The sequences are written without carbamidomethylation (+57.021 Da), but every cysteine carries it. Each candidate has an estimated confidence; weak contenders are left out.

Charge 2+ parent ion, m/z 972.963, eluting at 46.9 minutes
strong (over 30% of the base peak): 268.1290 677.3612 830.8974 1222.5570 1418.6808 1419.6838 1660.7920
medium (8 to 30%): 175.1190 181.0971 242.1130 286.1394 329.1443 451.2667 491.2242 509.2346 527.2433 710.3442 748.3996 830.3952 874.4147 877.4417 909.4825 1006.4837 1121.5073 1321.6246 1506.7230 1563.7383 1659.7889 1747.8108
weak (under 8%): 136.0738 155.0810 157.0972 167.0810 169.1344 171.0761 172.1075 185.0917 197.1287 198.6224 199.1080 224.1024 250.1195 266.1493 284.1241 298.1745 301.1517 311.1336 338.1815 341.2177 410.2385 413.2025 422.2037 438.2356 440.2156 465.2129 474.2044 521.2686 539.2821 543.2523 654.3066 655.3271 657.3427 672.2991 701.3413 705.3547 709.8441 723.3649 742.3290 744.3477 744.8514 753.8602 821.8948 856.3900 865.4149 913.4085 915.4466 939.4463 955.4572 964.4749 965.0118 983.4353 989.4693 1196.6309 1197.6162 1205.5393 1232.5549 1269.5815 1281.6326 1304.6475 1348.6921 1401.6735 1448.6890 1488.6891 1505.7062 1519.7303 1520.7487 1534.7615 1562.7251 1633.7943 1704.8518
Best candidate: PTSPGSPVTDEEAPELYR (prob. 0.99)
Mods: none
Formula: C84H129N21O32
Matched intensity: 65%
Protein match: DUF7907 domain-containing protein (SMACR_09233, A0A8S8ZDT7)
Location: 167-184
Precursor neutral mass: 1943.911 Da
Order not fixed by the main ion series: P1-T2, P14-E15
Fragment assignments: y1+ (175.12), y2+ (338.18), y3+ (451.27), y5+ (677.36), y6+ (748.40), y7+ (877.44), y8+ (1006.48), y9+ (1121.51), y10+ (1222.56), y11+ (1321.62), y12+ (1418.68), y12++ (709.84), y13+ (1505.71), y14+ (1562.73), y15+ (1659.79), y15++ (830.40), b2+ (199.11), b3+ (286.14), b5+ (440.22), b6+ (527.24), b8+ (723.36), b10+ (939.45), y10-NH3+ (1205.54), y13-NH3+ (1488.69), y13-H2O++ (744.35), y13-NH3++ (744.85), b2-H2O+ (181.10), b3-H2O+ (268.13), b5-H2O+ (422.20), b6-H2O+ (509.23), b8-H2O+ (705.35), int(PG) (155.08), int(SP-CO) (157.10), int(SP-H2O) (167.08), int(PV-CO) (169.13), int(SP) (185.09), int(PV) (197.13), int(SPG-H2O) (224.10), int(SPG) (242.11), int(PVT) (298.17), int(SPGS) (329.14), int(PVTD) (413.20), int(PGSPV) (438.24), int(PGSPVT) (539.28), Y immonium (136.07), y12+ iso1 (1419.68)

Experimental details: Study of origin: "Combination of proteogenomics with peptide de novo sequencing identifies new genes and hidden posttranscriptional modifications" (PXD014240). The sample material stems from Sordaria macrospora. Sample details: strain: R19027 (wild type); genotype: wild type; genome: PRJNA391581; material: mycelium; time: 7 days; medium: BMM liquid medium; method: trypsin digestion, pH 8. Digested with trypsin.